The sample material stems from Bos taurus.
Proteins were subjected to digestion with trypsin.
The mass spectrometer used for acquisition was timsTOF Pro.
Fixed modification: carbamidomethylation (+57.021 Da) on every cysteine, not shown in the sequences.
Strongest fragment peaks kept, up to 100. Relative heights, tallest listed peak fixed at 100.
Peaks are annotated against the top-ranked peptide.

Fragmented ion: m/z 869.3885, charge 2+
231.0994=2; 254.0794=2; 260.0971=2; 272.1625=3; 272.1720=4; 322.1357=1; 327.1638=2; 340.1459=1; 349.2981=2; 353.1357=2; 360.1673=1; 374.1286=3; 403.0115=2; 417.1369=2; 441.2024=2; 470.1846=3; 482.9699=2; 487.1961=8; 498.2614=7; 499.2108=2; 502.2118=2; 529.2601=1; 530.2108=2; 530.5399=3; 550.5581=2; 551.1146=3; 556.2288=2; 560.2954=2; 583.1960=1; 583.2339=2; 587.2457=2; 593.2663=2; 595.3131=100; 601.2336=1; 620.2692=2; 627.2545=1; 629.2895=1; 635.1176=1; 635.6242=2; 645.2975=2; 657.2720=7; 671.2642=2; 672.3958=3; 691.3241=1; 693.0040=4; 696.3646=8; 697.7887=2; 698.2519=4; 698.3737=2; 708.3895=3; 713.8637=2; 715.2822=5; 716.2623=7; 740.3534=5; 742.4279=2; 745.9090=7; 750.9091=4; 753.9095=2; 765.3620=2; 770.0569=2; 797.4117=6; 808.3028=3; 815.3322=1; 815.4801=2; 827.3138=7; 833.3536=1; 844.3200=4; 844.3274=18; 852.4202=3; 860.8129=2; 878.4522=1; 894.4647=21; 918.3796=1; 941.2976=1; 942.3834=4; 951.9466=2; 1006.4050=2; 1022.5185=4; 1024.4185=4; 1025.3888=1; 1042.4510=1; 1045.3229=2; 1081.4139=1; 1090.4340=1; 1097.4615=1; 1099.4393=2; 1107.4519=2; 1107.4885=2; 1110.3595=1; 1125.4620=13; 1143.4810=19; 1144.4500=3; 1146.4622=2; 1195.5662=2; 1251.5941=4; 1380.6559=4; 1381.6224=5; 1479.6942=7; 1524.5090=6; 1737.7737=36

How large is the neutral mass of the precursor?
Neutral mass = 2 × (m/z − 1.00728) = 1736.762 Da.

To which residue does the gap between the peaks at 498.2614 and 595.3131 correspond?
Observed 97.0517, residue mass 97.0528, matched to proline (P).

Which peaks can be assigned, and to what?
[(272.1720, "y2"), (498.2614, "y4"), (595.3131, "y5"), (696.3646, "y6"), (797.4117, "y7"), (894.4647, "y8"), (1022.5185, "y9"), (1251.5941, "y12"), (1380.6559, "y13"), (1479.6942, "y14"), (740.3534, "y14^2+"), (487.1961, "b4"), (716.2623, "b7"), (844.3274, "b8"), (1042.4510, "b10"), (1143.4810, "b11"), (340.1459, "b3-18"), (583.2339, "b6-18"), (698.2519, "b7-18"), (827.3138, "b8-17"), (1024.4185, "b10-18"), (1025.3888, "b10-17"), (1125.4620, "b11-18"), (231.0994, "a2"), (1737.7737, "precursor"), (327.1638, "int QPT")]

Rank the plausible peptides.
{"EEVEGGDQPTTPPEPR": "very strong"}